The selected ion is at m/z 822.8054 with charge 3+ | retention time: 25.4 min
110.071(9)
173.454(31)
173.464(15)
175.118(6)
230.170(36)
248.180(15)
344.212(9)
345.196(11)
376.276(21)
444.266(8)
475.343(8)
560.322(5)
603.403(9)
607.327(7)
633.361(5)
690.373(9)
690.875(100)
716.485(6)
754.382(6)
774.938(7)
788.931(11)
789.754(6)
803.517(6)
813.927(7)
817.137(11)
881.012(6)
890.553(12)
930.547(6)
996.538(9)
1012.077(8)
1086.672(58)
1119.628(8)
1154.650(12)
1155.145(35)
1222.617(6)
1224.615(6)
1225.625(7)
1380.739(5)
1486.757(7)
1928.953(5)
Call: (tmt)-DVYVDSK(tmt)DPVSSLQVK(tmt) - 0.99
Modifications: a TMT 6/10/11-plex tag on the N-terminus, a TMT 6/10/11-plex tag on K7 and a TMT 6/10/11-plex tag on K16; Precursor error: -1.7 ppm; Matched intensity: 63%; Cleavages seen: 12 of 15; Protein's organism: Homo sapiens; Order not fixed by the main ion series: D5-K7, P9-V10
Interpreted peaks:
230.170,cleaved tag
345.196,b1
376.276,y1
444.266,b2
475.343,y2
560.322,int(DSK(tmt))
603.403,y3
607.327,b3
633.361,b7²⁺
690.875,b8²⁺
716.485,y4
788.931,b10²⁺
803.517,y5
817.137,prec-NH3³⁺
881.012,y12²⁺
890.553,y6
930.547,y13²⁺
996.538,b14²⁺
1012.077,y14²⁺
1086.672,y8
1380.739,b8

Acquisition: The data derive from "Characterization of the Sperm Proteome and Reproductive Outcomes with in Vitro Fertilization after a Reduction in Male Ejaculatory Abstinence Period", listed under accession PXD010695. Biological source: Homo sapiens. The sample: material: sperm from semen; clinical group: normal. Protein digestion was performed with trypsin. MS instrument: Orbitrap Fusion | fragmentation: HCD.